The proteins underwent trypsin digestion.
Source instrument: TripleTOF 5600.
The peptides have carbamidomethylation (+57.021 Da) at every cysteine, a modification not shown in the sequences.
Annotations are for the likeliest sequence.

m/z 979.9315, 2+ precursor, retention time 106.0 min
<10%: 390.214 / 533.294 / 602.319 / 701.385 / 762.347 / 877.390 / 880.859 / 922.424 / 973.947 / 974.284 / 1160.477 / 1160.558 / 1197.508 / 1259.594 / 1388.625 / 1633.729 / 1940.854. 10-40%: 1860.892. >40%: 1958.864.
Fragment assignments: 533.294: y5, 877.390: y9, 602.319: b6, 701.385: b7, 1197.508: b11, 1388.625: y14-98, 1633.729: y17-98, 1958.864: prec
Candidate peptides:
#1 KVSASEVVS(ph)DDGGDGELSK [90%]
Modifications: phosphorylation on S9; Chemical formula: C76H128N21O37P; Monoisotopic mass: 1957.8518 Da; Matched intensity: 73%; Bond coverage: 5 of 18; Measured neutral mass: 1957.848 Da; Order not fixed by the main ion series: K1-E6, V8-D10, G12-D14, G15-K19